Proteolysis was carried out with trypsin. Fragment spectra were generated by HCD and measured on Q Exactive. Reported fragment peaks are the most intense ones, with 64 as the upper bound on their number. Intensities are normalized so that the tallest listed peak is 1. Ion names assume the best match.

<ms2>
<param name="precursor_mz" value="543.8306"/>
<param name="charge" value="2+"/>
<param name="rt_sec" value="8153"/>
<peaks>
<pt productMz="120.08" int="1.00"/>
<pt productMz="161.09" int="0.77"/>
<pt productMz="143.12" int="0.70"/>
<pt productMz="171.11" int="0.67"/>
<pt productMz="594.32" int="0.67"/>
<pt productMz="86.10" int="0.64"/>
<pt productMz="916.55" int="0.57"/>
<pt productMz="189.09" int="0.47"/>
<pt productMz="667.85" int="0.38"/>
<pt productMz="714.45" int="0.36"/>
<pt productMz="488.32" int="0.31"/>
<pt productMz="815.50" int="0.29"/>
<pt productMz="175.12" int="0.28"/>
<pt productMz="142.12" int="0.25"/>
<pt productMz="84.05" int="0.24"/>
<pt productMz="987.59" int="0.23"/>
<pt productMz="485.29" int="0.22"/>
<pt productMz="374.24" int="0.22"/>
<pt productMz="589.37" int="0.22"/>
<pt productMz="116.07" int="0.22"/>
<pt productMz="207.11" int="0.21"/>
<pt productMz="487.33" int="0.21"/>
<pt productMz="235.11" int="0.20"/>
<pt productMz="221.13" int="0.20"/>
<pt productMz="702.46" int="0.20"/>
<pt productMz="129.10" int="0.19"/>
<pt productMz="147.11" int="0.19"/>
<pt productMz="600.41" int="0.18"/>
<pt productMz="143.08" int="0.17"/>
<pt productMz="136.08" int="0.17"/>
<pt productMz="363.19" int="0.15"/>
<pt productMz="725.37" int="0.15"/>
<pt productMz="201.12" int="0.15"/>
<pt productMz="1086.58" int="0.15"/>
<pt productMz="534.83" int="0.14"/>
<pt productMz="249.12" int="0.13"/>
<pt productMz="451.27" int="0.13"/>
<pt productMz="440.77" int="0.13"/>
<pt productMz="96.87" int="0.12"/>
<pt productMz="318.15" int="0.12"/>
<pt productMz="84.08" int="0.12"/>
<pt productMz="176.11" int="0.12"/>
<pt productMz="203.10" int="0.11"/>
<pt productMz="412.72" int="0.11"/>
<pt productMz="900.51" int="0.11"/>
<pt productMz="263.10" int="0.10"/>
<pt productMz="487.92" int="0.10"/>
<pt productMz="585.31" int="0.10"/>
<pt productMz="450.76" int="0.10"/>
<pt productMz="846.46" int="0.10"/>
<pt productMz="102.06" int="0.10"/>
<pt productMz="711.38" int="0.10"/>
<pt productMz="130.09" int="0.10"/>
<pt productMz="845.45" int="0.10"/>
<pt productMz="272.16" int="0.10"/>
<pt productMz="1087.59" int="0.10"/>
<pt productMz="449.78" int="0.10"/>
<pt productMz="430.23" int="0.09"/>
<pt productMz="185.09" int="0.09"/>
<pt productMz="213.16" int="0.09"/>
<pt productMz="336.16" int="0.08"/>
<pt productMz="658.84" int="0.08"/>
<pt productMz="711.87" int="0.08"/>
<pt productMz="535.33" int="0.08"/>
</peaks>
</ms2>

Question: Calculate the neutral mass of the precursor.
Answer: 1085.647 Da, obtained as 2 × (m/z − 1.00728).

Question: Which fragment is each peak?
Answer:
147.11 → y(1)
374.24 → y(3)
487.33 → y(4)
600.41 → y(5)
714.45 → y(6)
815.50 → y(7)
916.55 → y(8)
987.59 → y(9)
171.11 → b(2)
272.16 → b(3)
129.10 → y(1)-H2O
130.09 → y(1)-NH3
449.78 → y(8)-H2O++
485.29 → y(9)-H2O++
143.12 → a(2)
430.23 → TTNL internal
84.08 → immonium K-NH3
86.10 → immonium L/I

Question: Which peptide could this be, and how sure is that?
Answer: VATTNLLNLK
Reliability: 0.99

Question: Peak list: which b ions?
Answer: b2 and b3.

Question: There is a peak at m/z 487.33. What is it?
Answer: The peak at m/z 487.33 belongs to y(4), i.e. the last 4 residues (LNLK), charge 1+.